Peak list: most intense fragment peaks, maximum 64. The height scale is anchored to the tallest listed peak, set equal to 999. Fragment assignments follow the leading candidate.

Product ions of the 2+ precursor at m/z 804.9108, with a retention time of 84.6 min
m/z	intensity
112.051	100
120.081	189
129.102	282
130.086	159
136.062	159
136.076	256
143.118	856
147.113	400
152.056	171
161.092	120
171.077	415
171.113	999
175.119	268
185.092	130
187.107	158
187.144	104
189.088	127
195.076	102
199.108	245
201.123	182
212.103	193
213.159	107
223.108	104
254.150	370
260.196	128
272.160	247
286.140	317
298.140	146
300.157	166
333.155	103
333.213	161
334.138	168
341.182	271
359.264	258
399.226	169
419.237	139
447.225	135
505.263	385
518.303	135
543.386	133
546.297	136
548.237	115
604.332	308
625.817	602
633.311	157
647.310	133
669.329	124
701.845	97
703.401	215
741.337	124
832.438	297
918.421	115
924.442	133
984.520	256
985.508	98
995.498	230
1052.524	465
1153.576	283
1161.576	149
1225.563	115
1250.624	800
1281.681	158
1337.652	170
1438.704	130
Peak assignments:
- y1, 147.113
- y3, 333.213
- y5, 505.263
- y6, 604.332
- y7, 703.401
- y8, 832.438
- y9, 995.498
- y10, 1052.524
- y11, 1153.576
- y12, 1250.624
- y12 2+, 625.817
- y13, 1337.652
- y13 2+, 669.329
- y14, 1438.704
- b2, 171.113
- b3, 272.160
- b12, 1161.576
- y1-H2O, 129.102
- y1-NH3, 130.086
- b3-H2O, 254.150
- b4-H2O, 341.182
- a2, 143.118
- internal-TS-CO, 161.092
- internal-TS-H2O, 171.077
- internal-SP, 185.092
- internal-SV, 187.107
- internal-TS, 189.088
- internal-PT, 199.108
- internal-VT, 201.123
- internal-TSP, 286.140
- internal-PTGYE, 548.237
- imm Y, 136.076
Best hit: AVTSPTGYEVVGDSVK - 99%
PTMs: none
Molecular formula: C70H113N17O26
Calculated mass: 1607.8043 Da
Precursor mass error: +1.7 ppm
Explained intensity: 68%
Cleavages seen: 13 of 15
Protein: Glycoside hydrolase family 31 N-terminal domain-containing protein (aagr-4, O17352)
Residues: 36-51
Observed mass: 1607.807 Da
Residues the ladder does not order: A1-V2, S14-V15

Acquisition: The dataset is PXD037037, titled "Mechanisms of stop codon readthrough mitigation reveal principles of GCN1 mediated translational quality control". Species in the dataset: Caenorhabditis elegans and Homo sapiens. Digestion enzyme: trypsin. The mass spectrometer used was Q Exactive HF, with HCD as the fragmentation method.